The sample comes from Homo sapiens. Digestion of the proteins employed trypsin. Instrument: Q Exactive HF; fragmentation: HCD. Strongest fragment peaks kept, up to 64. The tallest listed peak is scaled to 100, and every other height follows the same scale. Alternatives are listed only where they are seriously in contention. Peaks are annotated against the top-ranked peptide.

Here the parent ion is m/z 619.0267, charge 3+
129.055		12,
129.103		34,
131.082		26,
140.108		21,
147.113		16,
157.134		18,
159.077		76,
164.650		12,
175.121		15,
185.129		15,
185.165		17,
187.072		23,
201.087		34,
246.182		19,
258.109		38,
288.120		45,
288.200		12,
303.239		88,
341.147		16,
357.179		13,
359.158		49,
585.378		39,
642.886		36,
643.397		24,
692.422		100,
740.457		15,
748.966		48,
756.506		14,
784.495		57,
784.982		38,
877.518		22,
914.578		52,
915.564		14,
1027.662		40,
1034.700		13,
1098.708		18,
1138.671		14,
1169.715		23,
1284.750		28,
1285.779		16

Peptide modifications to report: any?
No modification to report.

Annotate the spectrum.
147.113 y1, 246.182 y2, 756.506 y6, 914.578 y8, 1027.662 y9, 1098.708 y10, 1169.715 y11, 585.378 y11(2+), 1284.750 y12, 642.886 y12(2+), 692.422 y13(2+), 748.966 y14(2+), 784.495 y15(2+), 877.518 y17(2+), 159.077 b2, 288.120 b3, 359.158 b4, 129.103 y1-H2O, 740.457 y14-NH3(2+), 341.147 b4-H2O, 131.082 a2, 157.134 internal AI-CO, 185.129 internal AI, 187.072 internal GE, 201.087 internal EA, 258.109 internal GEA, 357.179 internal VDAA

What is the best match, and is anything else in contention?
1) TGEAIVDAALSALRQLVK - 0.99

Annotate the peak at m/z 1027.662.
Peak at m/z 1027.662, assigned y9: the last 9 residues (LSALRQLVK), charge 1+.